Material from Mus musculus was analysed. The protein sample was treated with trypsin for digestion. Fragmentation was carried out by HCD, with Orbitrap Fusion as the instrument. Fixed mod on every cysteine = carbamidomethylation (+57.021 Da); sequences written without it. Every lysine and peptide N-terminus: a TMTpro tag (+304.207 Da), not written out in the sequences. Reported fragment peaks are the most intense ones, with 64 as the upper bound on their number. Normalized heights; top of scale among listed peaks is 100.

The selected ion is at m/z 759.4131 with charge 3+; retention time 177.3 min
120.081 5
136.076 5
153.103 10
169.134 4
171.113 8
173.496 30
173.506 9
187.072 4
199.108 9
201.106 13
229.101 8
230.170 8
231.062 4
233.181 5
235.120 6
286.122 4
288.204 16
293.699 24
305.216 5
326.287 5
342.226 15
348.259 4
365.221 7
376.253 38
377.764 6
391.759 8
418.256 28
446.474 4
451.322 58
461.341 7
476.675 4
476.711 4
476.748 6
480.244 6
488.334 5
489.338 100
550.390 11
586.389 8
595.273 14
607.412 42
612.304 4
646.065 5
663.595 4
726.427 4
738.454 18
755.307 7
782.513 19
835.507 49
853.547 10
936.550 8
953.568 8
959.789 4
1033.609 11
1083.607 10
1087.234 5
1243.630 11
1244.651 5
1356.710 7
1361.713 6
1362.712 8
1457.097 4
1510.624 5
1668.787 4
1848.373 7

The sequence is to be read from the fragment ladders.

Precursor (3+) at m/z 759.4131: neutral mass 2275.217 Da.

Stepping through the y ions from the C-terminus, beginning from water plus a proton (19.018):
y1 451.322: +432.304 = K(+304.21)
y2 550.390: +99.068 = V
y3 607.412: +57.022 = G
y4 738.454: +131.042 = M
y5 835.507: +97.053 = P
y6 936.550: +101.043 = T
y7 1033.609: +97.059 = P
The gap from the last y ion to the whole peptide (MH+) is 1242.62, which corresponds to an unresolved gap

Here is the b series, read from the N-terminus and starting from a proton (1.007):
b1 376.253: +375.246 = A with the terminal +304.21
b2 489.338: +113.085 = L/I
b3 586.389: +97.051 = P
b5 782.513: +196.124 = a gap that may be P + V (this step gives no order)
b6 853.547: +71.034 = A
b8 1083.607: +230.060 = a gap consistent with D + D
b9 1243.630: +160.023 = C(+57.02)

So far the sequence reads ALP(196.124 Da)A(230.060 Da)CPTPMGVK, with masses in place of the unread parts. L stands for leucine or isoleucine, which have the same mass.

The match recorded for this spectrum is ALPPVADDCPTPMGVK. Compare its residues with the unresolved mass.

- PV: calculated 196.121, observed 196.124
- DD: calculated 230.054, observed 230.060
The peptide's calculated mass is 2275.220 Da.

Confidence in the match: confident, 99%
Explained peaks: 451.32: y1+; 550.39: y2+; 607.41: y3+; 738.45: y4+; 835.51: y5+; 418.26: y5++; 936.55: y6+; 1033.61: y7+; 376.25: b1+; 489.34: b2+; 586.39: b3+; 782.51: b5+; 853.55: b6+; 1083.61: b8+; 1243.63: b9+; 348.26: a1+; 461.34: a2+; 171.11: int(VA); 187.07: int(AD); 199.11: int(PT); 201.11: int(PM-CO); 229.10: int(PM); 231.06: int(DD); 286.12: int(PMG); 365.22: int(PPVA); 480.24: int(PPVAD); 595.27: int(PPVADD); 305.22: cleaved tag